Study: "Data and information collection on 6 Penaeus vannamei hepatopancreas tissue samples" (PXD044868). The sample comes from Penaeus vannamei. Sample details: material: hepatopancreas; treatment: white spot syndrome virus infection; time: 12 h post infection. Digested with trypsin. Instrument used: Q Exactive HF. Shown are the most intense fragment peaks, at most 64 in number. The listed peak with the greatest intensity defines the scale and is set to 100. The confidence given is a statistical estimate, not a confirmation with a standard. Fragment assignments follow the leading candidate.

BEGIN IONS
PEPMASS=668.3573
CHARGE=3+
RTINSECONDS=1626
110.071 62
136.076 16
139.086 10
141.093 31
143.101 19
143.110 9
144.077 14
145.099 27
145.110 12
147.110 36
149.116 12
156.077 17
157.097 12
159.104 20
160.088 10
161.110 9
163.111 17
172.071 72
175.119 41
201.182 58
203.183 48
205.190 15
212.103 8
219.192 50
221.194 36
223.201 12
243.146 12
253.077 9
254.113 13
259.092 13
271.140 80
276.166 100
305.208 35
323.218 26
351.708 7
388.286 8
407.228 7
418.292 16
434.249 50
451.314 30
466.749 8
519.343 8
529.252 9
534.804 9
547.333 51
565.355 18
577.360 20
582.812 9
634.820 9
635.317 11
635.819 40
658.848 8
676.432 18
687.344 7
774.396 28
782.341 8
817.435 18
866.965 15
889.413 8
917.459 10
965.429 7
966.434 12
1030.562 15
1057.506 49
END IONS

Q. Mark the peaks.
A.
y1: 175.119
y2: 276.166
y6: 774.396
y7: 889.413
y9: 1057.506
y9(2+): 529.252
y12(2+): 817.435
y13(2+): 866.965
b2: 172.071
b3: 271.140
b3-NH3: 254.113
a2: 144.077
a3: 243.146
SGK(+304.21) internal: 577.360
VSGK(+304.21) internal: 676.432
H immonium: 110.071

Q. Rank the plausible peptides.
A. NGVVSGK(+304.21)PADFHVDTR
Estimated confidence: 0.99

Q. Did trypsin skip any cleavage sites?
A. Missed cleavages: none.